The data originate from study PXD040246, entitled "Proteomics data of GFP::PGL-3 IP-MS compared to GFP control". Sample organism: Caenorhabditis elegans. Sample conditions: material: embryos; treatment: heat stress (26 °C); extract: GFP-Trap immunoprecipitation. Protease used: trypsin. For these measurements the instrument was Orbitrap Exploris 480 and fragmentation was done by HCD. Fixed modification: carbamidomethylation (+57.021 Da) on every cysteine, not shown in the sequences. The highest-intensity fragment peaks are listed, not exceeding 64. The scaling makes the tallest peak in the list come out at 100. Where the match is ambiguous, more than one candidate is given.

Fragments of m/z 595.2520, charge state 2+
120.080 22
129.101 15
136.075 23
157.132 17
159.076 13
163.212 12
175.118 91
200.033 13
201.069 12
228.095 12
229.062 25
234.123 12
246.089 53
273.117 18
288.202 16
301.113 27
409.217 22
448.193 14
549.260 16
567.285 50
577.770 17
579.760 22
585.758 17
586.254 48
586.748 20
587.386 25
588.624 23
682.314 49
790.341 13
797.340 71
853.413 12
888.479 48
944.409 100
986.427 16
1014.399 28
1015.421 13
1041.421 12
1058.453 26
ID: MNFDDSAAYR
Certainty: very strong
Modified residues: none; Formula: C50H72N14O18S; Monoisotopic mass: 1188.4870 Da; Mass error: +2.1 ppm; Intensity explained: 53%; Taxon: Caenorhabditis elegans; Observed mass: 1188.489 Da; Residues the ladder does not order: S6-A7, A8-Y9
Annotation:
120.080 22 immonium F
129.101 15 unknown
136.075 23 immonium Y
157.132 17 unknown
159.076 13 internal-SA
163.212 12 unknown
175.118 91 y1
200.033 13 unknown
201.069 12 unknown
228.095 12 unknown
229.062 25 b2-NH3
234.123 12 unknown
246.089 53 b2
273.117 18 unknown
288.202 16 unknown
301.113 27 unknown
409.217 22 y3
448.193 14 unknown
549.260 16 unknown
567.285 50 y5
577.770 17 unknown
579.760 22 unknown
585.758 17 unknown
586.254 48 unknown
586.748 20 unknown
587.386 25 unknown
588.624 23 unknown
682.314 49 y6
790.341 13 unknown
797.340 71 y7
853.413 12 unknown
888.479 48 unknown
944.409 100 y8
986.427 16 unknown
1014.399 28 unknown
1015.421 13 unknown
1041.421 12 y9-NH3
1058.453 26 y9